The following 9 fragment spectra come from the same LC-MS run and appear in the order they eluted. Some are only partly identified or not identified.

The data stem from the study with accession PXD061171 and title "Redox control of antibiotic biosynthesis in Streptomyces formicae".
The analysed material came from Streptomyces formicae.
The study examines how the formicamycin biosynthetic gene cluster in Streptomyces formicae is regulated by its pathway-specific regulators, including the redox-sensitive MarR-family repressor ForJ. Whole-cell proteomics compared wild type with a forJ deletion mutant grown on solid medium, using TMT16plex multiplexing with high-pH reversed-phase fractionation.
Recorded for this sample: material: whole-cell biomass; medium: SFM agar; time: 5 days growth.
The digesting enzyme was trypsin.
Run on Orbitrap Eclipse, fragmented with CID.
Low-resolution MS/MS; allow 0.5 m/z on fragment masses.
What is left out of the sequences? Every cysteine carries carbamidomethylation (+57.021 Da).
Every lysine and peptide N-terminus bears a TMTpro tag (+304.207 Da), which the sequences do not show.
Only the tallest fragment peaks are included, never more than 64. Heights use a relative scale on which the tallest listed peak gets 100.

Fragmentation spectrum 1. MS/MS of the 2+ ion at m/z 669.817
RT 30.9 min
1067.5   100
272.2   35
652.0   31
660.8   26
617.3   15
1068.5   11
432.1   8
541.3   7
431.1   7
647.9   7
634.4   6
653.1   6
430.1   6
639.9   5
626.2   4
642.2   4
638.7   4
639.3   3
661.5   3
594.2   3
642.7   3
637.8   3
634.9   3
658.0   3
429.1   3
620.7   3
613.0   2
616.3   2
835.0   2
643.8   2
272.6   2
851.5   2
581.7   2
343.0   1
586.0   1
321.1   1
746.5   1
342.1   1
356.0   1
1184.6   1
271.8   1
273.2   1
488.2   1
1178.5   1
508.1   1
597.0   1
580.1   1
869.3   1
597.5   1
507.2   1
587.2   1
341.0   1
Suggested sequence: no peptide assigned

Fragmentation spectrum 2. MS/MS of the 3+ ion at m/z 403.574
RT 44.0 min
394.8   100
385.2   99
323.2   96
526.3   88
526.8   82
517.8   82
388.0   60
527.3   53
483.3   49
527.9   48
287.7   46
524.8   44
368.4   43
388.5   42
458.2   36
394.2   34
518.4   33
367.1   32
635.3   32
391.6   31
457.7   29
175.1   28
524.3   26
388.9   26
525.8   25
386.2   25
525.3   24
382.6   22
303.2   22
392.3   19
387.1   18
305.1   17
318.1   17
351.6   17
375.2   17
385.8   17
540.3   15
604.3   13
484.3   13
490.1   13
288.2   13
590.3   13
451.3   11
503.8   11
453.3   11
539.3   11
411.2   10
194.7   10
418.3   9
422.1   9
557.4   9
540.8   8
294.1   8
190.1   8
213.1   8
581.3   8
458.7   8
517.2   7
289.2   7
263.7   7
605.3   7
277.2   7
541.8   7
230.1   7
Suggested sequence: no peptide assigned

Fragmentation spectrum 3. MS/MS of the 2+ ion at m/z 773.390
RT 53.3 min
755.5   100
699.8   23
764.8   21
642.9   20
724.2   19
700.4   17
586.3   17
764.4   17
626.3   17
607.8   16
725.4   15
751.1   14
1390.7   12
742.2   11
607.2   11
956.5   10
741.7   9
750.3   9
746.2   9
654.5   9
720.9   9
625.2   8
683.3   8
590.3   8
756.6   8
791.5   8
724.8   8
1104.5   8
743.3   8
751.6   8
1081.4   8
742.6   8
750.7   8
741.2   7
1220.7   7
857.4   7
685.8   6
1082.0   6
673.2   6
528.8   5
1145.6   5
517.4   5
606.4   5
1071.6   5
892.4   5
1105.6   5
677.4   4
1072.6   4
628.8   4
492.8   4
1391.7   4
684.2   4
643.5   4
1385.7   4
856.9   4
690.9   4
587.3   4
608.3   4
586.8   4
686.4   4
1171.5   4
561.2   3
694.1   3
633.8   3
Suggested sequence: unidentified

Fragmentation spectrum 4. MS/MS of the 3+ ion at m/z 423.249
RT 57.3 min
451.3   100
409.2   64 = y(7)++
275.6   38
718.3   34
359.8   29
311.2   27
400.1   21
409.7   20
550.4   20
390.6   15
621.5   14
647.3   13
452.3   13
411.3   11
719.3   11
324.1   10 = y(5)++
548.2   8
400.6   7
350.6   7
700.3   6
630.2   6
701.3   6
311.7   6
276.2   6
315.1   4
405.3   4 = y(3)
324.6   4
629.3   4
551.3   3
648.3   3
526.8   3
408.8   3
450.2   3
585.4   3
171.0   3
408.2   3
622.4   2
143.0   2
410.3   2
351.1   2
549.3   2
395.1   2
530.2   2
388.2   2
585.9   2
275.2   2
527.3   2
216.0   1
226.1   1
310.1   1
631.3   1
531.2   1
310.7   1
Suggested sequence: FVAQLTER - outside chance

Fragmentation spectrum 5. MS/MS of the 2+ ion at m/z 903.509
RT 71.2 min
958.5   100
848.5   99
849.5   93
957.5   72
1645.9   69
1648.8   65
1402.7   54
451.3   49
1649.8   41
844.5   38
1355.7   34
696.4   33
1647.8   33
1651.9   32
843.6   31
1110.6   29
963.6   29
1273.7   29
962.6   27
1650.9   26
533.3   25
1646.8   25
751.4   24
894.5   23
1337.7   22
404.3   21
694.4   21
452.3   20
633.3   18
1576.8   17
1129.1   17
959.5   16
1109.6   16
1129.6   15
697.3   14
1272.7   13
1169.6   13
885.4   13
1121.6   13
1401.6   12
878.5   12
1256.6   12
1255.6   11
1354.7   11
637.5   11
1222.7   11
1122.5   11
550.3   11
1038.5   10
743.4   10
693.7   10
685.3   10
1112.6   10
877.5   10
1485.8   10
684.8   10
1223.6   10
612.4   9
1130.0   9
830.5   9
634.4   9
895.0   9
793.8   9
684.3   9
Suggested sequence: no peptide assigned

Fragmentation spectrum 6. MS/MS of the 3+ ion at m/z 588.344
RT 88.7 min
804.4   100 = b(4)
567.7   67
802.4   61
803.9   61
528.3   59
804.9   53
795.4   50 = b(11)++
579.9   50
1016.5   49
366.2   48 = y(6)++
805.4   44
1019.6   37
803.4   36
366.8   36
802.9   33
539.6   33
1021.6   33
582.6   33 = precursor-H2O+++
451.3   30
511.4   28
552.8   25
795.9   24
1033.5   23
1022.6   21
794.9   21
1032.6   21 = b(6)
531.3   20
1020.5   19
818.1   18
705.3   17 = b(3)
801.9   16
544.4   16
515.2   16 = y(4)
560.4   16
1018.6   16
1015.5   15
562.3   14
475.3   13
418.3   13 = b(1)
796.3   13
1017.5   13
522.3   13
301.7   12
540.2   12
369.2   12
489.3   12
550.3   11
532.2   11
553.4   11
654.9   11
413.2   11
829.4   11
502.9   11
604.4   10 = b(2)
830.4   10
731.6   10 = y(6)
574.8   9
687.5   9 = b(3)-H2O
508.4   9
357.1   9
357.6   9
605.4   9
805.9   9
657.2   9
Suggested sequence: LWTVLDESALRR - probable
Intensity explained: 21%

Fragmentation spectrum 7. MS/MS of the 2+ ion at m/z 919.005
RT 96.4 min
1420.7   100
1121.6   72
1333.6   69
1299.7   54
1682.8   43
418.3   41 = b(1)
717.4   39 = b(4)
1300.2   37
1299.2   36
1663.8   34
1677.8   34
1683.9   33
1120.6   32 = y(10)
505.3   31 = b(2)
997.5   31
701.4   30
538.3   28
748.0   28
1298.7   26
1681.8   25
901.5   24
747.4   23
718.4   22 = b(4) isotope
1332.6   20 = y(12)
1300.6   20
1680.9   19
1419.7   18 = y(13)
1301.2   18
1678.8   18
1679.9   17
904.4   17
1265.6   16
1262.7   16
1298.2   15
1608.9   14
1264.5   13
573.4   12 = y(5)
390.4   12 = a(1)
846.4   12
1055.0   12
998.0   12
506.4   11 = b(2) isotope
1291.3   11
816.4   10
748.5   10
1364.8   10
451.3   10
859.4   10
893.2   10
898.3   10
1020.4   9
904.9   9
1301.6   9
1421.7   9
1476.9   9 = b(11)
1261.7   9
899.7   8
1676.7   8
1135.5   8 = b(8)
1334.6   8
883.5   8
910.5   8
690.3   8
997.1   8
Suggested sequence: LSPDTGFLEVLADR - favoured

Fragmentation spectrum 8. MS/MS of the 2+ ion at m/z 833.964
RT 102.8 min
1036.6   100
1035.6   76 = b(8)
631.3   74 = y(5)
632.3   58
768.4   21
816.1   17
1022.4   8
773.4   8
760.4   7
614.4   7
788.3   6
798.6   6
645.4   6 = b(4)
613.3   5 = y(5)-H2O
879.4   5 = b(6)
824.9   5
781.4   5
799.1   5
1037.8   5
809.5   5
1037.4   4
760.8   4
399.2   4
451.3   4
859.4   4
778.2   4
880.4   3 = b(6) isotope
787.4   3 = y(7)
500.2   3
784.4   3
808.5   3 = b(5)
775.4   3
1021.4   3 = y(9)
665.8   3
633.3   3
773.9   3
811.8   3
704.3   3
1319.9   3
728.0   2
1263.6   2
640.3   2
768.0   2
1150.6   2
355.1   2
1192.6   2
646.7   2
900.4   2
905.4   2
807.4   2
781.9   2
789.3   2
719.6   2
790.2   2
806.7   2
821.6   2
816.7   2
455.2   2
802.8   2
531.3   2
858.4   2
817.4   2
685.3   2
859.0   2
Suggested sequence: VAGIYAGVPWDTI picked at isotope +1 - outside chance

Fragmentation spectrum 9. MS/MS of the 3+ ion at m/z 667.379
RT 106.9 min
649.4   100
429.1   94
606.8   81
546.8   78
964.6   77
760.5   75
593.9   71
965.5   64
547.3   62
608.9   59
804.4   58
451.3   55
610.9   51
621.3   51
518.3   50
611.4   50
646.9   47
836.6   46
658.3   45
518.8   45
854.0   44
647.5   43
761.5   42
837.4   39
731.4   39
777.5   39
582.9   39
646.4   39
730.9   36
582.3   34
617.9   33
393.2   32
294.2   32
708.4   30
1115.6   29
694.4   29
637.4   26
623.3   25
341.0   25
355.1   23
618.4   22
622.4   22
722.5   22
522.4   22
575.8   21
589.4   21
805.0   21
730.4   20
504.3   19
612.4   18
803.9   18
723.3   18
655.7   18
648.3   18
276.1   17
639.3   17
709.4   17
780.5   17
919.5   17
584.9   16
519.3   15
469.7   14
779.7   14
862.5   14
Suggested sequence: none found